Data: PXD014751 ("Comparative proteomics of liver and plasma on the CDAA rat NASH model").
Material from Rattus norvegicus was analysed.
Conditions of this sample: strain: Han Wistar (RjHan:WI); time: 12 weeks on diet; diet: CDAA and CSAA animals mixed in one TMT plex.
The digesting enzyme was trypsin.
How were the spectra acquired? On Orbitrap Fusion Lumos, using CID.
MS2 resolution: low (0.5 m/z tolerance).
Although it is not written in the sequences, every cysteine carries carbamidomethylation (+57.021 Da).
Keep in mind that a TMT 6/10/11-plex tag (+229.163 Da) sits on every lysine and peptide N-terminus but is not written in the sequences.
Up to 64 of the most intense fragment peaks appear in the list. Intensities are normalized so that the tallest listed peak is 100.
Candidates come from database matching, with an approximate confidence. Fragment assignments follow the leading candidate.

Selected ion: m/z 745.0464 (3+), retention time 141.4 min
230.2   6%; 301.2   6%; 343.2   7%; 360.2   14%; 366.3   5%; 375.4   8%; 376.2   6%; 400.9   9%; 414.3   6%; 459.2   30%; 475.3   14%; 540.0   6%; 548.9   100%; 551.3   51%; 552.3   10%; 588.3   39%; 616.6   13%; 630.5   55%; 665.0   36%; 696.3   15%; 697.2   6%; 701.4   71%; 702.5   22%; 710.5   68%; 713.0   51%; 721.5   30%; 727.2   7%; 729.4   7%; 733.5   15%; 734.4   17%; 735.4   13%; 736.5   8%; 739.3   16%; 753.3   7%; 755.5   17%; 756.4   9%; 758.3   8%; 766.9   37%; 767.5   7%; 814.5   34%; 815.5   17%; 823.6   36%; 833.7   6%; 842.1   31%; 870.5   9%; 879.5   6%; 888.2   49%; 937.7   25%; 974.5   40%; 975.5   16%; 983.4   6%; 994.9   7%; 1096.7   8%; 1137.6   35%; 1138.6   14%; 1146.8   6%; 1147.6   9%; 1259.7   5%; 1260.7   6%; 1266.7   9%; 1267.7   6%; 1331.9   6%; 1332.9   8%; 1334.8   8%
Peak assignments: {"360.2": "y3", "459.2": "y4", "230.2": "y4++", "588.3": "y5", "701.4": "y6", "814.5": "y7", "974.5": "y8", "1137.6": "y9", "1266.7": "y10", "842.1": "y14++", "301.2": "b1", "414.3": "b2", "551.3": "b3", "375.4": "b5++", "1096.7": "b8", "548.9": "b8++", "1259.7": "b9", "710.5": "b10++", "766.9": "b11++", "823.6": "b12++", "888.2": "b13++", "937.7": "b14++", "343.2": "y3-NH3", "540.0": "b8-H2O++", "630.5": "b9++ or b4-H2O", "739.3": "prec-H2O+++", "552.3": "b3 isotope", "702.5": "y6 isotope", "815.5": "y7 isotope", "975.5": "y8 isotope", "1138.6": "y9 isotope", "1267.7": "y10 isotope"}
Putative peptide: ALHPTSMEYCIIEVNAR (almost certain)
Bond coverage: 12 of 16; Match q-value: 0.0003; Order taken from the database: P4-T5, S6-M7, N15-R17